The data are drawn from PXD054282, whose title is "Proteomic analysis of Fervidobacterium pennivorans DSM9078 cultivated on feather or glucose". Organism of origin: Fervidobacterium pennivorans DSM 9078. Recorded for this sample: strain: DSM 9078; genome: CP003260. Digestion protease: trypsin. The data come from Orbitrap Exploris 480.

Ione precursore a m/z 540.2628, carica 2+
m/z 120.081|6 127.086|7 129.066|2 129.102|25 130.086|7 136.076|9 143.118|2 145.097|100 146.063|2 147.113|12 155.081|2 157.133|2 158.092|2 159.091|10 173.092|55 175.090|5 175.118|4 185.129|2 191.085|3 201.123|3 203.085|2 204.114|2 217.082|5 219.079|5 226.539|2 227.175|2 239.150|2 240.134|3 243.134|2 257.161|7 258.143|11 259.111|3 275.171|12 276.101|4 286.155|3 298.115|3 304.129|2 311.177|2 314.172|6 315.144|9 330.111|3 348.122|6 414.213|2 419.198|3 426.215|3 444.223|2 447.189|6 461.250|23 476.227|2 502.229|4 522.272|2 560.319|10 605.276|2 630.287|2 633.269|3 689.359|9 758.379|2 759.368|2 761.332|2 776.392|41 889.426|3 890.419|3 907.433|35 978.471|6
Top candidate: TAMSEVWQK (prob. 0.99)
PTMs: none | Chemical formula: C47H74N12O15S | Calculated mass: 1078.5117 Da | Precursor error: -0.6 ppm | Bonds covered: 8 of 8 | Protein: Nucleoid-associated protein Ferpe_1091 (Ferpe_1091, H9UCF3) | Species: Fervidobacterium pennivorans
Peaks accounted for:
  129.102 y1-H2O
  130.086 y1-NH3
  145.097 a2
  147.113 y1
  155.081 b2-H2O
  159.091 imm W
  173.092 b2
  175.090 int AM-CO
  191.085 int MS-CO
  203.085 int AM
  217.082 int SE
  219.079 int MS
  257.161 y2-H2O
  258.143 y2-NH3
  275.171 y2
  286.155 int VW
  304.129 b3
  315.144 int WQ
  330.111 int MSE-H2O
  348.122 int MSE
  414.213 int VWQ
  444.223 y3-NH3
  447.189 int MSEV
  461.250 y3
  502.229 int SEVW
  560.319 y4
  689.359 y5
  758.379 y6-H2O
  759.368 y6-NH3
  776.392 y6
  889.426 y7-H2O
  907.433 y7
  978.471 y8